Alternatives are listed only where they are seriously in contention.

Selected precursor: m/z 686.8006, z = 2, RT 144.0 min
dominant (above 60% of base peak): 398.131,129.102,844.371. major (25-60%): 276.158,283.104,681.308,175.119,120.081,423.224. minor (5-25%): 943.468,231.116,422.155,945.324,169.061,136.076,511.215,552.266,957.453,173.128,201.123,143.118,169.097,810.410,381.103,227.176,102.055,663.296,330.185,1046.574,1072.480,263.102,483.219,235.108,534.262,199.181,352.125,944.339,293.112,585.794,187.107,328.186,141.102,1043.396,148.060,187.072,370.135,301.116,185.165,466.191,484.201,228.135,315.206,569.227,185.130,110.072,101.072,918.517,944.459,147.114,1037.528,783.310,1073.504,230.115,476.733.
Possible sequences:
* EGNDLYEEFKE 0.99
Formula: C60H85N13O24
Calculated monoisotopic mass: 1371.5830 Da
Share of listed intensity explained: 49%
Cleavages seen: 9 of 10
Cleavage: one end was not made by the enzyme
Residues the ladder does not order: E1-G2
Marked peaks:
398.131: b4-H2O
844.371: y6
276.158: y2
283.104: b3-H2O
681.308: y5
120.081: immonium F
423.224: y3
422.155: int(YEE)
169.061: b2-H2O
136.076: immonium Y
511.215: b5-H2O
552.266: y4
957.453: y7
102.055: a1
663.296: y5-H2O
1072.480: y8
534.262: y4-H2O
293.112: int(YE)
148.060: y1
187.072: b2
301.116: b3
569.227: int(YEEF)

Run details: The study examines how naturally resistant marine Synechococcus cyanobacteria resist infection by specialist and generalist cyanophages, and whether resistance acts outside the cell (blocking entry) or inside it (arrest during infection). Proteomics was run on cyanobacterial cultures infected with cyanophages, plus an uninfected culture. The sample: organism: Synechococcus; treatment: cyanophage infection. Proteins were proteolysed with trypsin. These are HCD spectra acquired on Q Exactive.